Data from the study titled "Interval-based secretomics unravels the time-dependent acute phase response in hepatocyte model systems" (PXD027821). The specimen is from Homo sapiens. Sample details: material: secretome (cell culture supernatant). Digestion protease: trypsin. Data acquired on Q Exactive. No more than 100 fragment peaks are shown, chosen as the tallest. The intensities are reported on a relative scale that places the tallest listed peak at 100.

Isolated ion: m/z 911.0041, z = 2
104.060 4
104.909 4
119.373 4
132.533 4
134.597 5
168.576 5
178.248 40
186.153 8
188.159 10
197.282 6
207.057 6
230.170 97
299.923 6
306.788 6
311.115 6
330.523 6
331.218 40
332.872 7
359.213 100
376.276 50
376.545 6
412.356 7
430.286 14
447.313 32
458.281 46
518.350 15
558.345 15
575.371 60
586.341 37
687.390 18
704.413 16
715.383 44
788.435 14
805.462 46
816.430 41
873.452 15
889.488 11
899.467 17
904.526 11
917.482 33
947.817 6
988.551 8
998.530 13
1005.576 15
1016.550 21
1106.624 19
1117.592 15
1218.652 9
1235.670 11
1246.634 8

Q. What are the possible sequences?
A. {"[+229.1629]-EVQETTVTEGAAK[+229.1629]": "secure"}

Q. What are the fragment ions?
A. 359.213 -> b1; 230.170 -> tag ion; 575.371 -> y4; 376.276 -> y1; 805.462 -> y6; 458.281 -> b2; 715.383 -> b4; 816.430 -> b5; 331.218 -> a1; 586.341 -> b3; 917.482 -> b6; 447.313 -> y2; 1016.550 -> b7; 1106.624 -> y9; 687.390 -> y5-NH3; 899.467 -> b6-H2O; 704.413 -> y5; 1005.576 -> y8; 518.350 -> y3; 558.345 -> a3; 1117.592 -> b8; 430.286 -> a2; 788.435 -> y6-NH3; 998.530 -> b7-H2O; 904.526 -> y7; 889.488 -> a6; 1235.670 -> y10; 988.551 -> y8-NH3; 1246.634 -> b9

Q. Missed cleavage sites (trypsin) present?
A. Zero missed sites.

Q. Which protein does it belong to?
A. tRNA (guanine(26)-N(2))-dimethyltransferase (TRMT1, Q9NXH9), residues 51 to 63.

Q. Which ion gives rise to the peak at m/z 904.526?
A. The ion y7 accounts for m/z 904.526: the last 7 residues (VTEGAAK), charge 1+.

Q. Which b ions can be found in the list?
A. b1, b2, b3, b4, b5, b6, b7, b8 and b9.